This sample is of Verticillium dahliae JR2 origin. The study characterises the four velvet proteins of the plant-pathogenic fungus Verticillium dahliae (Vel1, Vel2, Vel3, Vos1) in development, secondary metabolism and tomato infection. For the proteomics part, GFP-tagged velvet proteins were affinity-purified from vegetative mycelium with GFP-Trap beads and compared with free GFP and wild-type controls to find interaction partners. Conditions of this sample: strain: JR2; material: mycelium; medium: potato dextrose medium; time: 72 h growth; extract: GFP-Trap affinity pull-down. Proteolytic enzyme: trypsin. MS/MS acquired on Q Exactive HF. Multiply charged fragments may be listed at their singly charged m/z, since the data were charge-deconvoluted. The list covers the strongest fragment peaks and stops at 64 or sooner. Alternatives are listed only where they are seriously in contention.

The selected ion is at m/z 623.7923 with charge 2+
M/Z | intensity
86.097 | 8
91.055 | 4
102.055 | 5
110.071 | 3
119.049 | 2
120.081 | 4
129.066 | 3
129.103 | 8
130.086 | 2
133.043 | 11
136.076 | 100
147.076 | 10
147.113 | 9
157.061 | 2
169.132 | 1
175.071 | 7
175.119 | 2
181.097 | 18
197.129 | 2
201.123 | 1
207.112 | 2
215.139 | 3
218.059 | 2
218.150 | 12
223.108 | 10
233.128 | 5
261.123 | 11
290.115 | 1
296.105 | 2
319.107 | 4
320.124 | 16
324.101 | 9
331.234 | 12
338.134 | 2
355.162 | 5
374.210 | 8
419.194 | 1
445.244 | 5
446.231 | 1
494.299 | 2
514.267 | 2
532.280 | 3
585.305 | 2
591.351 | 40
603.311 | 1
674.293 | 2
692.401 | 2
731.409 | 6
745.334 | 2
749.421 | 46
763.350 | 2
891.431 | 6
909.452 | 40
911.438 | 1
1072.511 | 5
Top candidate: SSYC(cam)GTPYLAK - secure
Elemental formula: C55H83N13O18S; Monoisotopic mass: 1245.5700 Da; Intensity explained: 82%; Cleavages seen: 9 of 10; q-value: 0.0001; Protein match: Vacuolar protein sorting-associated protein 1 (BJF96_g1301, A0A2J8E7X3); Position in protein: 413-423; Species: Verticillium dahliae; Observed mass: 1245.570 Da
Identified fragments: Imm-L/I at 86.097, y1-H2O at 129.103, y1-NH3 at 130.086, Imm-C(cam) at 133.043, Imm-Y at 136.076, a2 at 147.076, y1 at 147.113, b2-H2O at 157.061, b2 at 175.071, y2-NH3 at 201.123, internal C(cam)G at 218.059, y2 at 218.150, internal PY-CO at 233.128, internal PY at 261.123, internal YC(cam)-CO at 296.105, internal C(cam)GT at 319.107, b3-H2O at 320.124, internal YC(cam) at 324.101, y3 at 331.234, b3 at 338.134, internal PYL at 374.210, internal GTPY at 419.194, internal PYLA at 445.244, y4 at 494.299, y5 at 591.351, y6 at 692.401, y7-H2O at 731.409, y7 at 749.421, y8 at 909.452, y9 at 1072.511